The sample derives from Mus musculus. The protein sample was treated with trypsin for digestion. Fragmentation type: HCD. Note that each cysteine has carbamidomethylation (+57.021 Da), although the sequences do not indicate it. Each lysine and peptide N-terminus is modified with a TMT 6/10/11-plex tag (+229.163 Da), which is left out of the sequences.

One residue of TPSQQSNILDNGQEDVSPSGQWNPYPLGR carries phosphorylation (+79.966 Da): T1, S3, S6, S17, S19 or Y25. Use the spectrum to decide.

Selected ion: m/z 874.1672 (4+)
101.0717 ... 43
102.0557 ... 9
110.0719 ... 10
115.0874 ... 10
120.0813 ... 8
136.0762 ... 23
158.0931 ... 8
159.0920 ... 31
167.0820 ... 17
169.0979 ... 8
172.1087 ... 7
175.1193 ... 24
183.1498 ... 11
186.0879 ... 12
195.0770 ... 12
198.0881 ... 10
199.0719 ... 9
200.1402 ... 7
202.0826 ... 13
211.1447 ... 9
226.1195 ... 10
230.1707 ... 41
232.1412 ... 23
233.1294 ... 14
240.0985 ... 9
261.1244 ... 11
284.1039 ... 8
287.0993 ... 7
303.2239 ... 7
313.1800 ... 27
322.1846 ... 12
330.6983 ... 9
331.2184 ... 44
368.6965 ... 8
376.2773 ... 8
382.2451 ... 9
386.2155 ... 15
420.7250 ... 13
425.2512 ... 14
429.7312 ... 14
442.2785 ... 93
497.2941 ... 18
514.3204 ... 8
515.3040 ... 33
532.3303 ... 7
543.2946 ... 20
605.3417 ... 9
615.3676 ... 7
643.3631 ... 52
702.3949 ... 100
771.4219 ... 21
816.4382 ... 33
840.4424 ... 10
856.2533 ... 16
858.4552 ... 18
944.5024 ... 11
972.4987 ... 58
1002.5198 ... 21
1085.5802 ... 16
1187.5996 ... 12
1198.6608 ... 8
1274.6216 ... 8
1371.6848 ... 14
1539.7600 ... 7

The ions y11 at 1274.6216 and y12 at 1371.6848 fit S17 and not S19. Agreement with y6 at 702.3949, y7 at 816.4382 and y8 at 1002.5198 is found for S17 but not for Y25. The observation of b6 at 858.4552, b7 at 972.4987 and b8 at 1085.5802 is consistent with S17 and inconsistent with S6. The site is S17: TPSQQSNILDNGQEDVS[Phospho]PSGQWNPYPLGR.

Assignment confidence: very high, 99%
Peaks accounted for: {"imm. Q": 101.0717, "imm. E": 102.0557, "imm. Y": 136.0762, "y1-NH3": 158.0931, "imm. W": 159.0920, "y1": 175.1193, "internal-PL-CO": 183.1498, "internal-GQ": 186.0879, "internal-SN": 202.0826, "internal-PL": 211.1447, "tag ion": 230.1707, "y2": 232.1412, "internal-PY-CO": 233.1294, "internal-PY": 261.1244, "internal-DNG": 287.0993, "a1": 303.2239, "b1": 331.2184, "y4-NH3": 425.2512, "y4": 442.2785, "b3-H2O": 497.2941, "b3": 515.3040, "y5": 605.3417, "a4": 615.3676, "b4": 643.3631, "y6": 702.3949, "b5": 771.4219, "y7": 816.4382, "b6-H2O": 840.4424, "b6": 858.4552, "a7": 944.5024, "b7": 972.4987, "y8": 1002.5198, "b8": 1085.5802, "y10": 1187.5996, "b9": 1198.6608, "y11": 1274.6216, "y12": 1371.6848}